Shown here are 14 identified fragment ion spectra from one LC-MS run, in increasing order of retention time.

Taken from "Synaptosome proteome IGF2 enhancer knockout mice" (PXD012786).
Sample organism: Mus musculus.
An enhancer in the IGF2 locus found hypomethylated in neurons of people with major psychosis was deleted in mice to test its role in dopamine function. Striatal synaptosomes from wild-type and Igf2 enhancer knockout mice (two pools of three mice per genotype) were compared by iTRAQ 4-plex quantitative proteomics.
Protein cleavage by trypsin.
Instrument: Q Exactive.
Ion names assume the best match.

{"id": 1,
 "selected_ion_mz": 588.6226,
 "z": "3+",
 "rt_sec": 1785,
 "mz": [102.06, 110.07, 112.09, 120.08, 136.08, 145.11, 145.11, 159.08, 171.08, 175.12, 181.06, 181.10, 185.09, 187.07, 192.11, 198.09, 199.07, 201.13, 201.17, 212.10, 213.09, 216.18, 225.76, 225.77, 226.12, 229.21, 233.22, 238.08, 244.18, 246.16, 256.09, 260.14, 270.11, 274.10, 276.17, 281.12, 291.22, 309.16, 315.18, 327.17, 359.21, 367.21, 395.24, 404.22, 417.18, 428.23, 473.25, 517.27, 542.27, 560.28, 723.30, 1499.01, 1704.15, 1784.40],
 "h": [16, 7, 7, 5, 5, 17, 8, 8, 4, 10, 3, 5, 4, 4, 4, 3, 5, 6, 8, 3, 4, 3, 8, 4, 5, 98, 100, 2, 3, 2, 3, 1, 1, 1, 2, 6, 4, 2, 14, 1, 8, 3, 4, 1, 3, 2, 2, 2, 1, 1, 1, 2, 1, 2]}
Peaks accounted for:
ion	m/z
immonium E	102.06
immonium R-NH3	112.09
cleaved tag	145.11
y1	175.12
a1	216.18
b1	244.18
y2	276.17
b2	359.21
y3	404.22
b3	473.25
b4-H2O	542.27
b4	560.28
Peptide call: (+144.10)-VDNSSLTGESEPQTR 90%
Formula: C68[13C]3H118N21[15N]O30; Mass error: +0.3 ppm

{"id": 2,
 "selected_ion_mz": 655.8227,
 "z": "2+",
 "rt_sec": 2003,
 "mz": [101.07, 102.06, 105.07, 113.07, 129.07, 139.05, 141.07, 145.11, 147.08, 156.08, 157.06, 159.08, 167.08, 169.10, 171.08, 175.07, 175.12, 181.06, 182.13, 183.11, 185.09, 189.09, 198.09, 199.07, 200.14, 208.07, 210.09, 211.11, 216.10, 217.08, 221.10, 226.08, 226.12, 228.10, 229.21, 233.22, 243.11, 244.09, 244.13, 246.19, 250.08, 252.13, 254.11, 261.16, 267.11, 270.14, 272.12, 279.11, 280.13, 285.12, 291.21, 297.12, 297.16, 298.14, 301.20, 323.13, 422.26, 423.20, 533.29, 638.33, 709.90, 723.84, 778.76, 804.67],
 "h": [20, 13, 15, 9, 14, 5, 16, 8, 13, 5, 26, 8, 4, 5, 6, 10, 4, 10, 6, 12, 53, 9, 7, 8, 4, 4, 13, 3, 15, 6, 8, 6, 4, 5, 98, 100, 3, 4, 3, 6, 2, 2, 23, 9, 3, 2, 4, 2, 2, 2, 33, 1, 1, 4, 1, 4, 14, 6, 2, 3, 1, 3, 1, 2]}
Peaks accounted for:
ion	m/z
immonium Q	101.07
immonium E	102.06
cleaved tag	145.11
b2-H2O	167.08
b2	185.09
a3	244.13
b3-H2O	254.11
b3	272.12
y1	291.21
y2	422.26
y3-H2O	533.29
y4	638.33
Peptide call: (+42.01)-AASSSQVSEMK(+144.10) 99%
Formula: C50[13C]3H91N14[15N]O21S; Mass error: +0.2 ppm; Protein match: Proline-rich transmembrane protein 2 (Prrt2, E9PUL5)

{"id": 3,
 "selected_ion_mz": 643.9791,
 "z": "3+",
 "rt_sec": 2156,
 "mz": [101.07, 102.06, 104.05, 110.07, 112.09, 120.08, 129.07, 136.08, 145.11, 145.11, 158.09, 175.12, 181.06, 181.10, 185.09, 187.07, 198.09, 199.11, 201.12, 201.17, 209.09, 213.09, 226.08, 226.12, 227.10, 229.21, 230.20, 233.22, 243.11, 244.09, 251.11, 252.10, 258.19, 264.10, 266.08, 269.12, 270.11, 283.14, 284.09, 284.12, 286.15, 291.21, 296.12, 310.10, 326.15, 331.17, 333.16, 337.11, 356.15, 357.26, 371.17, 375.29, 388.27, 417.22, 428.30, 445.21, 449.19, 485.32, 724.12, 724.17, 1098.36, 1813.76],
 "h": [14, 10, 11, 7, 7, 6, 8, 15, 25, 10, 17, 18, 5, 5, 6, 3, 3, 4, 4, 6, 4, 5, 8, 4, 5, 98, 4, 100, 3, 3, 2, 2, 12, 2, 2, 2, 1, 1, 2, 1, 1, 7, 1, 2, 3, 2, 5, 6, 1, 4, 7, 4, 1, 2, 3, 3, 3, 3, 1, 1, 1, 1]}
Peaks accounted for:
ion	m/z
immonium Q	101.07
immonium E	102.06
immonium M	104.05
immonium R-NH3	112.09
cleaved tag	145.11
y1-NH3	158.09
y1	175.12
a1	230.20
b1	258.19
y2-NH3	286.15
b2	357.26
y4	417.22
b3	428.30
b4	485.32
Peptide call: (+144.10)-LVAGEMGQNEPDQGGQR 90%
Formula: C75[13C]3H128N25[15N]O29S; Mass error: +1.2 ppm; Protein match: 3-hydroxyacyl-CoA dehydrogenase type-2 (Hsd17b10, O08756)

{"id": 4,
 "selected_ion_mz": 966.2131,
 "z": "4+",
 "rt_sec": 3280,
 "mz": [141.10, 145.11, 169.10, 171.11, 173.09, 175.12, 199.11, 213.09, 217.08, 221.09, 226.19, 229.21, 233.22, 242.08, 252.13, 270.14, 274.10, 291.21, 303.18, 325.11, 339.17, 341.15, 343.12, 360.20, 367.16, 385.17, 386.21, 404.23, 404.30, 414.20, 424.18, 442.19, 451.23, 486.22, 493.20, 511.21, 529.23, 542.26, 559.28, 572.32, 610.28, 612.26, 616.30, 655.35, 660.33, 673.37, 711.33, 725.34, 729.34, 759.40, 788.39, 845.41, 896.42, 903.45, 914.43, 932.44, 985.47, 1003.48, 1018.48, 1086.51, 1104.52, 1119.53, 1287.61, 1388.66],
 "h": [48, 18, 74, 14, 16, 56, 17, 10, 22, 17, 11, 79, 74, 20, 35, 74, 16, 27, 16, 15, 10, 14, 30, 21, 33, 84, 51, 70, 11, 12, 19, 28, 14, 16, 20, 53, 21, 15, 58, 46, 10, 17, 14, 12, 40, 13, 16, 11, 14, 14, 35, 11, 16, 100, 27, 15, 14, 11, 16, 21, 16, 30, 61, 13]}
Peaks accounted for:
ion	m/z
internal PA-CO	141.10
cleaved tag	145.11
internal PA	169.10
internal TP-CO	171.11
internal AT	173.09
y1	175.12
internal TP	199.11
internal TD	217.08
internal ATP-H2O	252.13
internal ATP	270.14
internal TDG	274.10
b2	303.18
internal PATD	385.17
b3-H2O	386.21
b3	404.23
internal PATDG	442.19
internal PATDGS	529.23
y5-NH3	542.26
y5	559.28
b5	572.32
b6-H2O	655.35
y6	660.33
b6	673.37
y7	759.40
b7	788.39
b8	845.41
y9	903.45
b9-H2O	914.43
b9	932.44
b10-H2O	985.47
b10	1003.48
y10	1018.48
b11-H2O	1086.51
b11	1104.52
y11	1119.53
y13	1287.61
y14	1388.66
Peptide call: (+144.10)-SATPATDGSATPATDGSVTPATDGSITPATDGSVTPATDR 90%
Formula: C155[13C]3H257N44[15N]O67; Mass error: +2.0 ppm; Protein match: CaM kinase-like vesicle-associated protein (Camkv, Q3UHL1)

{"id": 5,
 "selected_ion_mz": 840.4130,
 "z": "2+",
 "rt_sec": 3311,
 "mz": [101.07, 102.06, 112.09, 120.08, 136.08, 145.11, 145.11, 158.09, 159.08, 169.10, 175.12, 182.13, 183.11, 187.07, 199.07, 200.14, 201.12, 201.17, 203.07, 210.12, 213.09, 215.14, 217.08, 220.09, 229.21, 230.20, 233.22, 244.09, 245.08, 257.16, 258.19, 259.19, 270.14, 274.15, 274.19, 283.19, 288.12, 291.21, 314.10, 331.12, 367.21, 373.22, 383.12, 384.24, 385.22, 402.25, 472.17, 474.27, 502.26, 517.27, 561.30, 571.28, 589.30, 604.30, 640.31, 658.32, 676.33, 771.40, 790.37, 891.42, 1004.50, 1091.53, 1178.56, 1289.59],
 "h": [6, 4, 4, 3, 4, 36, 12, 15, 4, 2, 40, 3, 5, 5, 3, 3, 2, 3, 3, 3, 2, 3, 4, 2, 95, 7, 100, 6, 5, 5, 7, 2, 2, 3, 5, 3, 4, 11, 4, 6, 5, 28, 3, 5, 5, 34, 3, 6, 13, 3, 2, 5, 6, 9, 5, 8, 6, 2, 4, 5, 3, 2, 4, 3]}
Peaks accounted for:
ion	m/z
immonium Q	101.07
immonium E	102.06
immonium R-NH3	112.09
cleaved tag	145.11
y1-NH3	158.09
y1	175.12
a1	230.20
y2-NH3	257.16
b1	258.19
y2	274.19
internal TGE	288.12
internal SDQ	331.12
b2	373.22
y3-H2O	384.24
y3-NH3	385.22
y3	402.25
a3	474.27
b3	502.26
y4	517.27
a4	561.30
b4-H2O	571.28
b4	589.30
y5	604.30
b5-H2O	658.32
b5	676.33
b6-H2O	771.40
y7	790.37
y8	891.42
y9	1004.50
y10	1091.53
y11	1178.56
y12-H2O	1289.59
Peptide call: (+144.10)-IDESSLTGESDQVR 99%
Formula: C65[13C]3H114N19[15N]O29; Mass error: -1.0 ppm; Protein match: Plasma membrane calcium-transporting ATPase 2 (Atp2b2, Q9R0K7)

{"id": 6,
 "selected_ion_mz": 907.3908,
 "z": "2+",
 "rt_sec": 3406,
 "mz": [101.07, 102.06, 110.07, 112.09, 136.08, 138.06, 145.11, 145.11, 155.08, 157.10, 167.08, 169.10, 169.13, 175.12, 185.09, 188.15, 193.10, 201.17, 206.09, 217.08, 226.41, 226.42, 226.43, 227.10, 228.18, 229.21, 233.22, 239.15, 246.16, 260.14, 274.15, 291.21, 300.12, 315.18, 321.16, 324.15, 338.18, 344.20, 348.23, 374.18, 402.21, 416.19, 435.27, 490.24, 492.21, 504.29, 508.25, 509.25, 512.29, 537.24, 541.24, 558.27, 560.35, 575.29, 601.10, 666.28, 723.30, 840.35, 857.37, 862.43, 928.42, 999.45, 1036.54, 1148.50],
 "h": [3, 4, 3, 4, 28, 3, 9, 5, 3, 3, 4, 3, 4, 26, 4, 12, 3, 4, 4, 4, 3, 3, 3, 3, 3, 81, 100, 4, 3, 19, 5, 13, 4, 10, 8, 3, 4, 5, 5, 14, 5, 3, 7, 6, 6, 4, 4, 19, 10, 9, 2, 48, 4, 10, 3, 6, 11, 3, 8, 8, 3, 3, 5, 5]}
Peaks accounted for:
ion	m/z
immonium E	102.06
immonium R-NH3	112.09
immonium Y	136.08
cleaved tag	145.11
y1	175.12
b1	260.14
internal PSD	300.12
y2-NH3	321.16
y2	338.18
b2	374.18
a3	509.25
b3	537.24
y4-NH3	541.24
y4	558.27
b4	666.28
b5	723.30
y7-NH3	840.35
y7	857.37
y8	928.42
y10	1148.50
Peptide call: (+144.10)-DNYEGYAPSDGYYR 99%
Formula: C78[13C]3H108N19[15N]O28; Mass error: -2.3 ppm; Protein match: Synaptic vesicle glycoprotein 2B (Sv2b, Q8BG39)

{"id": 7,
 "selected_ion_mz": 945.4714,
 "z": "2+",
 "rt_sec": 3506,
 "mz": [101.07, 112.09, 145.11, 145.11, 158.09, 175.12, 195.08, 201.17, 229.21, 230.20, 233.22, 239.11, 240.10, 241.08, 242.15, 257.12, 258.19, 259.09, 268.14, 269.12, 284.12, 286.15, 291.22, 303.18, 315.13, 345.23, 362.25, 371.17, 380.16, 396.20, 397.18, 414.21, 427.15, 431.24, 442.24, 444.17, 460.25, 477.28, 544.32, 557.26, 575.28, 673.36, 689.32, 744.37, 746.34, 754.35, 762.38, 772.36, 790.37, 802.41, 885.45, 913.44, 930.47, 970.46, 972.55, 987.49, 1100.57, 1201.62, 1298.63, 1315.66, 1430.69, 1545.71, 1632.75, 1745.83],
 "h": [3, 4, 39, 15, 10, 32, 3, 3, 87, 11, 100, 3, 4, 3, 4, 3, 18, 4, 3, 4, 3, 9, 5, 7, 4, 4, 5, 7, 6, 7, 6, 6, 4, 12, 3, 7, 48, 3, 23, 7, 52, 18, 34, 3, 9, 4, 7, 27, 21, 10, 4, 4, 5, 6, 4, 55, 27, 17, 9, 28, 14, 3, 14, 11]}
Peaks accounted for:
ion	m/z
immonium Q	101.07
immonium R-NH3	112.09
cleaved tag	145.11
y1-NH3	158.09
y1	175.12
a1	230.20
internal EE-H2O	241.08
internal IQ	242.15
internal QQ	257.12
b1	258.19
internal EE	259.09
y2-NH3	286.15
y2	303.18
internal GQE	315.13
b2	345.23
y3-NH3	414.21
y3	431.24
b3-H2O	442.24
internal GQEE	444.17
b3	460.25
y4	544.32
b4-H2O	557.26
b4	575.28
y5	673.36
b5	689.32
a6	762.38
b6-H2O	772.36
b6	790.37
y6	802.41
b7-H2O	885.45
y7-NH3	913.44
y7	930.47
y8-NH3	970.46
y8	987.49
y9	1100.57
y10	1201.62
y11-NH3	1298.63
y11	1315.66
y12	1430.69
y13	1545.71
y14	1632.75
Peptide call: (+144.10)-LSDDNTIGQEEIQQR 99%
Formula: C74[13C]3H128N23[15N]O31; Mass error: +1.8 ppm; Protein match: Spectrin alpha chain, non-erythrocytic 1 (Sptan1, P16546)

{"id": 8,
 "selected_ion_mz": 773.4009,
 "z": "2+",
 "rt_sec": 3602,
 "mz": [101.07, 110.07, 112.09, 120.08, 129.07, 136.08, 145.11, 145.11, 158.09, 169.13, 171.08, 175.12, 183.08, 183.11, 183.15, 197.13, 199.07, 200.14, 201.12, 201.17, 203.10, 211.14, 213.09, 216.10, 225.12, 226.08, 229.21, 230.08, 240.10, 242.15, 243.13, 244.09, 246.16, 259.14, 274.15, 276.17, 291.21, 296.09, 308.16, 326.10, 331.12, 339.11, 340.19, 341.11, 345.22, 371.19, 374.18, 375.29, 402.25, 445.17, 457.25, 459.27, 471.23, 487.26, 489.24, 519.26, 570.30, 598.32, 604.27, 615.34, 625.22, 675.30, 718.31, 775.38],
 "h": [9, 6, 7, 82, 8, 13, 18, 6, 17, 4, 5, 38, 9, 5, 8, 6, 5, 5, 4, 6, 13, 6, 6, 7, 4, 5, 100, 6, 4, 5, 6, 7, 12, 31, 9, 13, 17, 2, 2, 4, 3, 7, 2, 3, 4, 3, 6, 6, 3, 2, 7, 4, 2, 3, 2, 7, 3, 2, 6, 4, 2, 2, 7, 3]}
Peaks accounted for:
ion	m/z
immonium Q	101.07
immonium R-NH3	112.09
cleaved tag	145.11
y1-NH3	158.09
y1	175.12
y2	246.16
b1	274.15
y3	345.22
b3-H2O	471.23
b3	489.24
b4	604.27
b5	718.31
Peptide call: (+144.10)-ENTDNIQLEVAR 99%
Formula: C61[13C]3H108N19[15N]O24; Mass error: -2.8 ppm; Protein match: Adhesion G protein-coupled receptor L3 (Adgrl3, Q80TS3)

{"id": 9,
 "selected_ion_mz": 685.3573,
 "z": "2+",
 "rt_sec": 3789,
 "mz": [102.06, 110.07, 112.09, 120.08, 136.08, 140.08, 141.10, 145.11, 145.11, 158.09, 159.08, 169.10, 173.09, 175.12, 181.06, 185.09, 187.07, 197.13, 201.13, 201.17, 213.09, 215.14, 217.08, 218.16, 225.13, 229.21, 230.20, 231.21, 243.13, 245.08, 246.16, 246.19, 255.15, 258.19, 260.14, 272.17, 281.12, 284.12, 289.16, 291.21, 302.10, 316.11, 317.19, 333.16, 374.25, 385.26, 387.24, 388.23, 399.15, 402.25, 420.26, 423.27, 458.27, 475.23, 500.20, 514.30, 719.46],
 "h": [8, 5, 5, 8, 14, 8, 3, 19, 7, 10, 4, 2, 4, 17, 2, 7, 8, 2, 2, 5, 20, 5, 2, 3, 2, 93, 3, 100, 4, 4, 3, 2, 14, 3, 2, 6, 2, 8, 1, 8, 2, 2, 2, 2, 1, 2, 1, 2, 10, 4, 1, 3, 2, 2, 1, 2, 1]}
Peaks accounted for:
ion	m/z
immonium E	102.06
immonium R-NH3	112.09
cleaved tag	145.11
y1-NH3	158.09
y1	175.12
a1	230.20
y2-NH3	255.15
b1	258.19
y2	272.17
y3	385.26
b2	387.24
b3	458.27
y4	514.30
Peptide call: (+144.10)-LEAPDADELPR 90%
Formula: C56[13C]3H96N15[15N]O21; Mass error: -0.5 ppm; Protein match: Aconitate hydratase, mitochondrial (Aco2, Q99KI0)

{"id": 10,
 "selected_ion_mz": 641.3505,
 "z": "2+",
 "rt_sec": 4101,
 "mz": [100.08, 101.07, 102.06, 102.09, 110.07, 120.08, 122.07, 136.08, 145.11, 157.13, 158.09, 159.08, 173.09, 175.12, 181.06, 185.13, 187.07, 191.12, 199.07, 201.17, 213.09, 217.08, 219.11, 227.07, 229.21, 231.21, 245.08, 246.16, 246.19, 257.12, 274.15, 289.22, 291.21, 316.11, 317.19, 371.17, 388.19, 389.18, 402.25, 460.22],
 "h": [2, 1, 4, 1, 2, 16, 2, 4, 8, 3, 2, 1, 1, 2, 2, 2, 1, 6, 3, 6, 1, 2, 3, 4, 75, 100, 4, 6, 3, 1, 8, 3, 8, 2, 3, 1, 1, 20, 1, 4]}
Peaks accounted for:
ion	m/z
immonium E	102.06
immonium F	120.08
cleaved tag	145.11
a1	246.16
b1	274.15
y1	291.21
b2-H2O	371.17
b2	389.18
y2-H2O	402.25
b3	460.22
Peptide call: (+144.10)-EDAIAFAEK(+144.10) 95%
Formula: C52[13C]6H92N12[15N]2O18; Mass error: +0.7 ppm; Protein match: NADH dehydrogenase [ubiquinone] iron-sulfur protein 4, mitochondrial (Ndufs4, Q9CXZ1)

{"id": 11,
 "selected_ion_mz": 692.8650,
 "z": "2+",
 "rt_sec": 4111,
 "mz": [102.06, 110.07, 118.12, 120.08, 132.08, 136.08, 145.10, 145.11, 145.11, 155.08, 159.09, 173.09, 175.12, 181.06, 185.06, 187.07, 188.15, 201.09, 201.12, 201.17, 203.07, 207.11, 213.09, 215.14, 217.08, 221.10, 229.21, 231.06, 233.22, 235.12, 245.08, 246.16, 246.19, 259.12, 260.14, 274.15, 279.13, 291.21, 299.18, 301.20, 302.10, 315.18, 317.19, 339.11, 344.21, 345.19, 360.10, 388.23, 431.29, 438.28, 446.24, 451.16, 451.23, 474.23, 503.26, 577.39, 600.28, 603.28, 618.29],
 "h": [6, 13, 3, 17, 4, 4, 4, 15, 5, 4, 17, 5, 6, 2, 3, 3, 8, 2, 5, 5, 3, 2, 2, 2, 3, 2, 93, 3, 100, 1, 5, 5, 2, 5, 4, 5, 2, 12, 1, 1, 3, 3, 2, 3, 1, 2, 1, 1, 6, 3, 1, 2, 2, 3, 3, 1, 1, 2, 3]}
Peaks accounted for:
ion	m/z
immonium E	102.06
immonium F	120.08
cleaved tag	145.11
a1	188.15
y1	291.21
b2-H2O	299.18
b2	317.19
b3	388.23
y2	438.28
b4	503.26
b5-H2O	600.28
b5	618.29
Peptide call: (+144.10)-ATADDELSFK(+144.10) 90%
Formula: C55[13C]6H97N13[15N]2O21; Mass error: +2.1 ppm; Protein match: Growth factor receptor-bound protein 2 (Grb2, Q60631)

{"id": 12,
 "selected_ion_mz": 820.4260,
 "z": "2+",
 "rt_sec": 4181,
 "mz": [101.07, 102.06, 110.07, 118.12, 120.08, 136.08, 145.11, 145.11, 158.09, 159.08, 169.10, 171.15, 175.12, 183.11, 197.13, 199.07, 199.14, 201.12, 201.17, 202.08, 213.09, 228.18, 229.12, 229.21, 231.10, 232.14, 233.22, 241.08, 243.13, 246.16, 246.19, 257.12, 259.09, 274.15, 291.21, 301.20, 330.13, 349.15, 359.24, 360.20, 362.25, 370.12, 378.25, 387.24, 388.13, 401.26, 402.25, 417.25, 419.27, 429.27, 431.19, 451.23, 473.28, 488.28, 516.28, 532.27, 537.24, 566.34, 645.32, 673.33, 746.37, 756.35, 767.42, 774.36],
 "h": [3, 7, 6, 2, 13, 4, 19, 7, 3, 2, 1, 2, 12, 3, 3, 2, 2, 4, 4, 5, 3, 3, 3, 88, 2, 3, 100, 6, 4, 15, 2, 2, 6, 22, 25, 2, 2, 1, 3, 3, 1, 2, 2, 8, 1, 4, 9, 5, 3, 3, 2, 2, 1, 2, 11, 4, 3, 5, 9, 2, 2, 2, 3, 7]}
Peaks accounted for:
ion	m/z
immonium Q	101.07
immonium E	102.06
immonium F	120.08
cleaved tag	145.11
a1	246.16
b1	274.15
y1	291.21
internal SNF	349.15
a2	359.24
internal EEE-H2O	370.12
b2	387.24
internal EEE	388.13
y2-H2O	401.26
y2-NH3	402.25
y2	419.27
a3	488.28
b3	516.28
y3	566.34
b4	645.32
a5	746.37
b5-H2O	756.35
y5	767.42
b5	774.36
Peptide call: (+144.10)-ELEEEVSNFQK(+144.10) 99%
Formula: C66[13C]6H114N16[15N]2O25; Mass error: +1.8 ppm; Protein match: Septin-11 (Septin11, Q8C1B7)

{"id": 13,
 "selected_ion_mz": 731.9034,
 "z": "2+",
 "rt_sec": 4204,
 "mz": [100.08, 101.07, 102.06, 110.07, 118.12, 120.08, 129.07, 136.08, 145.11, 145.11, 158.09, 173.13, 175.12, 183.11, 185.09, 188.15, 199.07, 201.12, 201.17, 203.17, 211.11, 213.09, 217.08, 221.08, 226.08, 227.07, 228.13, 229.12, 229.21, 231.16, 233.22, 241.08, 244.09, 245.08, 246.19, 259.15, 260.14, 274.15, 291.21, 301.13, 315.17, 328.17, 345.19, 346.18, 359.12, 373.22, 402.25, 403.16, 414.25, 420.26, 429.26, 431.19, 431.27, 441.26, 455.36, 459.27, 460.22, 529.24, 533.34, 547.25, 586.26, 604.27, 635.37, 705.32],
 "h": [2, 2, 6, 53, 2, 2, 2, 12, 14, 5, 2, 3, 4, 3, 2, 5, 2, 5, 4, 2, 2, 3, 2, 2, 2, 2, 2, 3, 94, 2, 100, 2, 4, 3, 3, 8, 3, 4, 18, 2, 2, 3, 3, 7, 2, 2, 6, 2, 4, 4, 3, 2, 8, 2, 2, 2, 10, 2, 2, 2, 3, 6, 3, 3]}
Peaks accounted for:
ion	m/z
immonium E	102.06
cleaved tag	145.11
a1	231.16
b1	259.15
y1	291.21
b2-H2O	328.17
b2	346.18
y2-H2O	402.25
y2	420.26
a3	431.27
b3-H2O	441.26
b3	459.27
y3	533.34
Peptide call: (+144.10)-NSLLNEDLEK(+144.10) 90%
Formula: C57[13C]6H107N15[15N]2O22; Mass error: +0.3 ppm; Protein match: Protein kinase C and casein kinase substrate in neurons protein 1 (Pacsin1, Q61644)

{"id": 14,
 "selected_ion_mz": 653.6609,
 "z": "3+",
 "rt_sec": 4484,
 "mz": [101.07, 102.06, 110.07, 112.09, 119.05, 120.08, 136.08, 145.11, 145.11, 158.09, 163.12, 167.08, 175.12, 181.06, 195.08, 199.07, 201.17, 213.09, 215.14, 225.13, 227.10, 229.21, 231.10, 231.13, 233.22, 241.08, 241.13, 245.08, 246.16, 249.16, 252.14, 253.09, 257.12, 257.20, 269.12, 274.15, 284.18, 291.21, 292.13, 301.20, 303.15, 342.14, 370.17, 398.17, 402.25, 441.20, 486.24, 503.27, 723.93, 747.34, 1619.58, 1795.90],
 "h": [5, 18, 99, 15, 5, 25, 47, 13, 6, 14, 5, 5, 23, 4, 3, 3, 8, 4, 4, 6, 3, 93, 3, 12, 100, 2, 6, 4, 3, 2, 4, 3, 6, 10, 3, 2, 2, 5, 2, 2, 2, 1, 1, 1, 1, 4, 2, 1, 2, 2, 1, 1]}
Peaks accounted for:
ion	m/z
immonium E	102.06
immonium R-NH3	112.09
immonium Y	136.08
cleaved tag	145.11
y1-NH3	158.09
y1	175.12
y2	246.16
b3(2+)	252.14
b3-NH3	486.24
b3	503.27
b5	747.34
Peptide call: (+144.10)-RSDEDYLYREELAR 90%
Formula: C81[13C]3H131N24[15N]O29; Mass error: -0.3 ppm; Protein match: NADPH--cytochrome P450 reductase (Por, P37040)